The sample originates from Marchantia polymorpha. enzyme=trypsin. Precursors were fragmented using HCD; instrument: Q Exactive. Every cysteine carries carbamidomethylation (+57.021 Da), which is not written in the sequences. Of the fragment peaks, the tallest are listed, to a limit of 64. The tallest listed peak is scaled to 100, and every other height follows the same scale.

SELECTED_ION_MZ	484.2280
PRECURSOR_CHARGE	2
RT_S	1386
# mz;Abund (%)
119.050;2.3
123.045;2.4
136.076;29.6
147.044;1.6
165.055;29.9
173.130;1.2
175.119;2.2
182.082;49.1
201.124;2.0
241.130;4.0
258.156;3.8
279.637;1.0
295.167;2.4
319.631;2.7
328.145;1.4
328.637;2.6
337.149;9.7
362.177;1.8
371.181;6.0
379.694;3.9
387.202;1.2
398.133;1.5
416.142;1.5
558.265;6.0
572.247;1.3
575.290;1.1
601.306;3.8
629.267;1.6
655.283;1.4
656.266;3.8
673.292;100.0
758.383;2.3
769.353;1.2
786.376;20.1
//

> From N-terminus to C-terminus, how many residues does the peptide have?
8 residues in total.

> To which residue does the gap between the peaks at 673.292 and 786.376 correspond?
The residue matching the gap of 113.084 is leucine or isoleucine (L/I), residue mass 113.084.

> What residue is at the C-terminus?
Y (tyrosine).

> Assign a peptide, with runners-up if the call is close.
1. TREGNDLY, 0.98

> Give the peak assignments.
b6 at 673.292 | y1 at 182.082 | Y immonium at 136.076 | b7 at 786.376 | b6²⁺ at 337.149 | b5 at 558.265 | b2-NH3 at 241.130 | b6-NH3 at 656.266 | b2 at 258.156 | b6-NH3²⁺ at 328.637 | y2 at 295.167 | a7 at 758.383 | int(EGND) at 416.142 | b6-H2O at 655.283 | b6-H2O²⁺ at 328.145 | b3 at 387.202 | b7-NH3 at 769.353 | b5²⁺ at 279.637

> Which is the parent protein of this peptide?
ATP synthase subunit beta, chloroplastic (atpB, P06284), residues 204 to 211.